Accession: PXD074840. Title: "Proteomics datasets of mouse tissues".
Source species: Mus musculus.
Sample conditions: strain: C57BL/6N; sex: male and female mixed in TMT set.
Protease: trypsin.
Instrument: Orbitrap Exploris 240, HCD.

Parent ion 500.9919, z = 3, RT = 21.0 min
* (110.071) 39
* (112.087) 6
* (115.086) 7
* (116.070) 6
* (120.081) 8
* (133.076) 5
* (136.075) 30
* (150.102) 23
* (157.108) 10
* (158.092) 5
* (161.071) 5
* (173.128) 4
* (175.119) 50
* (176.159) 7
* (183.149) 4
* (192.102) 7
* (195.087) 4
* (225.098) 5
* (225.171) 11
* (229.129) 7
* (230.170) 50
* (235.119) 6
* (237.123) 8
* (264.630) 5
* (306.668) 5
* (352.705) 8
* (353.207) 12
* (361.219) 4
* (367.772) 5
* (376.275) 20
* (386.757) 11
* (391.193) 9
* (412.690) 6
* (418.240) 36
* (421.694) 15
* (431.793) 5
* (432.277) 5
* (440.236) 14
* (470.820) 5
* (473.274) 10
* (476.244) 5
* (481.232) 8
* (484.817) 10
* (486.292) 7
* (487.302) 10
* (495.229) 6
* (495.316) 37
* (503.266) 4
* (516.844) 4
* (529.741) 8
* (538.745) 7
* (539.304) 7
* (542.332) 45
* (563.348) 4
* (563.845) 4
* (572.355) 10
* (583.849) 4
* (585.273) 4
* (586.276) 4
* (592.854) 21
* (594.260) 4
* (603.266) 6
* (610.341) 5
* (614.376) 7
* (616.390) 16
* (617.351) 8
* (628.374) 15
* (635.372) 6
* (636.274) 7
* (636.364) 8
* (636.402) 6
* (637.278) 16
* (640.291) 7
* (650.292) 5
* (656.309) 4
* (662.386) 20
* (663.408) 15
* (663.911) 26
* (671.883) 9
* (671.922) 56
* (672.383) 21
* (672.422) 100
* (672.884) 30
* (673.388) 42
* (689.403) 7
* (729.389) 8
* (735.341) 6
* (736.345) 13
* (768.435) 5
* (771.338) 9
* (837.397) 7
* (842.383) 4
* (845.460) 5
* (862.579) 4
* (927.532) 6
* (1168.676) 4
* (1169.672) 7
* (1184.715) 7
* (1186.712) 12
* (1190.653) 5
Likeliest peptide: RIAQAVEK[+229.1629]K[+229.1629] [very low]
Fragment annotation: Imm-R-NH3 = 112.087, whole tag = 230.170, y1 = 376.275, y3^2 = 431.793, p-NH3^3 = 495.316, y5^2 = 516.844, b8^2 = 563.348, b8^2+i = 563.845, y6-NH3^2 = 572.355, y7^2 = 616.390, b7 = 768.435, y3 = 862.579